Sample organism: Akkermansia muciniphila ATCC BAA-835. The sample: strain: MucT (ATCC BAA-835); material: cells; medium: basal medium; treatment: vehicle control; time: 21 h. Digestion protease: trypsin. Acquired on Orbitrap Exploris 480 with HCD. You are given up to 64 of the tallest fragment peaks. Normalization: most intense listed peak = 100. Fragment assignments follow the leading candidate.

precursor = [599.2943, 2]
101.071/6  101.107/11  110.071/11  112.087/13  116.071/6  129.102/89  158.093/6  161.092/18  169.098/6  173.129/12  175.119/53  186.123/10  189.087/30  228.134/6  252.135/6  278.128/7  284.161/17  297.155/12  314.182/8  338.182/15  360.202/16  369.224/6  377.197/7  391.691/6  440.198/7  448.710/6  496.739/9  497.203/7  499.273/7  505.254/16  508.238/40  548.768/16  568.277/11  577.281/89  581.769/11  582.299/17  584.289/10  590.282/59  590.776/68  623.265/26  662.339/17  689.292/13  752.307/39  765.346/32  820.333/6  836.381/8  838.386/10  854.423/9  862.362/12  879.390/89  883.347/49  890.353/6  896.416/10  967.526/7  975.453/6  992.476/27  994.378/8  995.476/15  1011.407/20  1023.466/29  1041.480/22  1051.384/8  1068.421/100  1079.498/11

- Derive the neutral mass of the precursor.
  Computed: 1196.574 Da. Method: (m/z − 1.00728) × 2.

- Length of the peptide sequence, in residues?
  10 residues.

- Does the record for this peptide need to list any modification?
  No.

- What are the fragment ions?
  {"175.119": "y1 +R", "360.202": "y3 +GQ", "391.691": "y6++ +CYR", "896.416": "y7 +N", "448.710": "y7++", "505.254": "y8++ +I", "548.768": "y9++ +S", "189.087": "b2 +TS", "838.386": "b7", "1023.466": "b9 +GQ", "158.093": "y1-NH3", "499.273": "y4-NH3", "662.339": "y5-NH3", "765.346": "y6-NH3", "879.390": "y7-NH3", "440.198": "y7-NH3++", "992.476": "y8-NH3", "496.739": "y8-NH3++", "1079.498": "y9-NH3", "284.161": "b3-H2O", "161.092": "a2", "995.476": "a9", "590.282": "prec-H2O++", "590.776": "prec-NH3++", "228.134": "internal IN", "101.071": "imm(Q)", "112.087": "imm(R-NH3)"}

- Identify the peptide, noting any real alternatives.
  TSINCYRGQR, high, 99%

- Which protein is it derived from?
  Small ribosomal subunit protein uS13 (rpsM, B2UNG5), residues 83 to 92.

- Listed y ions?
  y1, y3, y6, y7, y8 and y9.

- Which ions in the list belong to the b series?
  b2, b7 and b9.